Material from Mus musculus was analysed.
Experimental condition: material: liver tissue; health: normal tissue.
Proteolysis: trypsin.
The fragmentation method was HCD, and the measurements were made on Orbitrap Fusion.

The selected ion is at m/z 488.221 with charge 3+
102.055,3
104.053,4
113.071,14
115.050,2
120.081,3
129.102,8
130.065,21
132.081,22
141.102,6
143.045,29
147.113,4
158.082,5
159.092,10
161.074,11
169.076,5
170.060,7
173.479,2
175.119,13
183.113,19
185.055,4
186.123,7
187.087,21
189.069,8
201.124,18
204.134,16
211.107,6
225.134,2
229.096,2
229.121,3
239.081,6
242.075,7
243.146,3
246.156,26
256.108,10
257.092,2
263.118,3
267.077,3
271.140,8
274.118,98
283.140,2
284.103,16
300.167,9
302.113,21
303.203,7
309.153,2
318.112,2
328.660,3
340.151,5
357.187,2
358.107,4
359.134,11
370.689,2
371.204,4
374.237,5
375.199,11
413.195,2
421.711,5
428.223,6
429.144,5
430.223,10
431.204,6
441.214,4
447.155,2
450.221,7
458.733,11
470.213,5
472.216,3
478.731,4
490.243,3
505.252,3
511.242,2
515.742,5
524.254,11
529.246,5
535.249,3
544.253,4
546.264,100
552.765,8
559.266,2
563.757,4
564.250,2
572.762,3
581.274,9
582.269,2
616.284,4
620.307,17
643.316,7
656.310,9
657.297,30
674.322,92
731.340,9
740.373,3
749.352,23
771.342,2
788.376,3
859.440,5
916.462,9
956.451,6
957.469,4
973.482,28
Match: DWGMGK[GG]QGNEAR [0.99]
Elemental formula: C59H91N21O21S | Calculated mass: 1461.6419 Da | Share of listed intensity explained: 57% | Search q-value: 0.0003 | Protein match: Cytochrome P450 2E1 (Cyp2e1, Q05421) | Residues: 135-146 | Taxon: Mus musculus
Peak identities:
m/z 102.055: Imm-E
m/z 104.053: Imm-M
m/z 159.092: Imm-W
m/z 161.074: int(GM-CO)
m/z 175.119: y1
m/z 189.069: int(GM)
m/z 246.156: y2
m/z 274.118: a2
m/z 284.103: b2-H2O
m/z 300.167: int(GK[GG])
m/z 302.113: b2
m/z 328.660: y6-H2O++
m/z 357.187: y3-H2O
m/z 359.134: b3
m/z 371.204: int(K[GG]Q)
m/z 375.199: y3
m/z 428.223: int(GK[GG]Q)
m/z 431.204: int(MGK[GG])
m/z 450.221: y7-NH3++
m/z 458.733: y7++
m/z 472.216: y4-NH3
m/z 478.731: y8-NH3++
m/z 544.253: y9-NH3++
m/z 546.264: y5
m/z 552.765: y9++
m/z 559.266: int(MGK[GG]Q)
m/z 572.762: y10-NH3++
m/z 581.274: y10++
m/z 656.310: y6-H2O
m/z 657.297: y6-NH3
m/z 674.322: y6
m/z 916.462: y7
m/z 956.451: y8-NH3
m/z 973.482: y8